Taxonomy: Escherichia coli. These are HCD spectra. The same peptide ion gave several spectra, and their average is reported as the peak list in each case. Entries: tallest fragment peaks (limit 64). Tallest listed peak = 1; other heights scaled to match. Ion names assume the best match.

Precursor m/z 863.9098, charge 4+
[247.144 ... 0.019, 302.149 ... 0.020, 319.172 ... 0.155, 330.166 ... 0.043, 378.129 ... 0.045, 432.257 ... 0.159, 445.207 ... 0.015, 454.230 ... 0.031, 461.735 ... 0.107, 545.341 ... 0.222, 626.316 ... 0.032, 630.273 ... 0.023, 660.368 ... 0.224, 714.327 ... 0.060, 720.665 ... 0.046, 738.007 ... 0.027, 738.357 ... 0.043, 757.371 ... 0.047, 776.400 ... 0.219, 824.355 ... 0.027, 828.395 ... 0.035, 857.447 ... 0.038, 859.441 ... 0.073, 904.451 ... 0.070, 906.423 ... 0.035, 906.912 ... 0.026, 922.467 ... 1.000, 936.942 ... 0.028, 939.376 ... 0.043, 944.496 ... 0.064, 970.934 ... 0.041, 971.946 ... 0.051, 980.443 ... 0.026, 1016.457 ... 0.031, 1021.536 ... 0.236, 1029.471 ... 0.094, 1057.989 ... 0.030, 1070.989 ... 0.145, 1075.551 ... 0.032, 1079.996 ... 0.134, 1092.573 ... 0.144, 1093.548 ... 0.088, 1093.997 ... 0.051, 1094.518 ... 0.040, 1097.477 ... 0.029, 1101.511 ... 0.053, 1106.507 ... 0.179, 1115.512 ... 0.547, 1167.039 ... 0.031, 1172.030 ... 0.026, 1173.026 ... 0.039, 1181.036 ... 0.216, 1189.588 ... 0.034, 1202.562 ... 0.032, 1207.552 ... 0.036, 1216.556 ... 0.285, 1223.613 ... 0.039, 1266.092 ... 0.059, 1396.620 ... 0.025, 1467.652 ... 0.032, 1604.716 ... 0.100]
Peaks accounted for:
319.172  y_3
432.257  y_4
545.341  y_5
660.368  y_6
922.467  y_8
461.735  y_8²⁺
1021.536  y_9
1092.573  y_10
1223.613  y_11
330.166  b_3
630.273  b_6
824.355  b_8
939.376  b_9
1396.620  b_13
1467.652  b_14
1604.716  b_15
971.946  b_19²⁺
1029.471  b_20²⁺
1079.996  b_21²⁺
1115.512  b_22²⁺
1181.036  b_23²⁺
1216.556  b_24²⁺
1266.092  b_25²⁺
302.149  y_3-NH3
904.451  y_8-H2O
1075.551  y_10-NH3
1070.989  b_21-H2O²⁺
1106.507  b_22-H2O²⁺
1172.030  b_23-H2O²⁺
1207.552  b_24-H2O²⁺
247.144  internal VF
378.129  internal FN[Deamidated]D
454.230  internal PGLAD
Rank 1: SLEANN[Deamidated]GHDGTWIAHPGLADTAMAVFN[Deamidated]DILGSR, 85%; else SLEAN[Deamidated]NGHDGTWIAHPGLADTAMAVFN[Deamidated]DILGSR, 15%
Chemical formula: C149H226N42O51S
Matched intensity: 78%
Protein match: Malate synthase A (aceB, P08997)